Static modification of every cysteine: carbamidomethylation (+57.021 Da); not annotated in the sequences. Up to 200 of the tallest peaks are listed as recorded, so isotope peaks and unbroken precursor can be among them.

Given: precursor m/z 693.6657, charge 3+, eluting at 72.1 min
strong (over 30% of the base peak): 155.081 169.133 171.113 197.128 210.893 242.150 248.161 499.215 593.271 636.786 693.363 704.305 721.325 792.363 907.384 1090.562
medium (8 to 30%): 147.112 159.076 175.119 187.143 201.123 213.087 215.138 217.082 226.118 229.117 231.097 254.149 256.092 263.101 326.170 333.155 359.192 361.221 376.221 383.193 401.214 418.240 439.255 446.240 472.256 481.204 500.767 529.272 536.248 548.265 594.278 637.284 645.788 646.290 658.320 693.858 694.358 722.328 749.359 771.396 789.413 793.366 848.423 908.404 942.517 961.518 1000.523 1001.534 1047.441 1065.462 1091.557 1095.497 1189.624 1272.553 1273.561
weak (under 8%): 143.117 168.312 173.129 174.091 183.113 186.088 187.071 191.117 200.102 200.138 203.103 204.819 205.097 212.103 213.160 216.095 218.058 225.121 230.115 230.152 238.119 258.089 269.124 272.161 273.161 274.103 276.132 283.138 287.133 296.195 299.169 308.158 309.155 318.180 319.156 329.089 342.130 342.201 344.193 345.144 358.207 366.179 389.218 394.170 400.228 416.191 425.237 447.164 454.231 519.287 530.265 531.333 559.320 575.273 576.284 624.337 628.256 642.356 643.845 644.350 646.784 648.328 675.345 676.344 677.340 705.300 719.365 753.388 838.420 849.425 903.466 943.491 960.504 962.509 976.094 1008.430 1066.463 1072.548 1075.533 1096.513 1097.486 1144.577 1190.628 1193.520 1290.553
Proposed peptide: IGAFGLTEPGAGTDAQGCQTK
Confidence in the match: confident
Close rivals: -
Mods: only the fixed ones; Elemental formula: C87H139N25O32S; Calculated mass: 2077.9739 Da; Bonds covered: 18 of 20; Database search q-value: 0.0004; Order not fixed by the main ion series: I1-G2, T7-E8
Annotation:
a2 143.117
y1 147.112
b2 171.113
int GAG 186.088
int AGT-18 212.103
int PGA 226.118
int AGT 230.115
y2-18 230.152
b3 242.150
y2 248.161
int GLT-18 254.149
int GTD-18 256.092
int GLT 272.161
int GTD 274.103
int GAF 276.132
int PGAG 283.138
int GAGT 287.133
int FGL 318.180
int GAFG 333.155
y3-18 358.207
y3-17 359.192
a4 361.221
y3 376.221
b4 389.218
b5 446.240
int GCQT 447.164
int PGAGTD 499.215
y4 536.248
b6 559.320
y5 593.271
y5+i 594.278
y13-18^2 636.786
y13-18^2+i 637.284
b7-18 642.356
y13^2 645.788
y13^2+i 646.290
y6-17 704.305
y6 721.325
y6+i 722.328
b8-18 771.396
b8 789.413
y7 792.363
y7+i 793.366
y8 907.384
b10 943.491
y9 1008.430
y10-18 1047.441
y10 1065.462
y10+i 1066.463
y12 1193.520
y13-18 1272.553
y13-18+i 1273.561

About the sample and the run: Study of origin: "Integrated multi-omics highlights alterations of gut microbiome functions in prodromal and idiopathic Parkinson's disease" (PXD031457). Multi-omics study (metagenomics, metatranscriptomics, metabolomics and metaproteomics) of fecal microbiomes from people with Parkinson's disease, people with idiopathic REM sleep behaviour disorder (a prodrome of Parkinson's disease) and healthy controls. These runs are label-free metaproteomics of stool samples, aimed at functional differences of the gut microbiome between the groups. Recorded for this sample: organism: human gut metagenome; material: feces. The proteins had been digested by trypsin. MS/MS acquired on Q Exactive HF.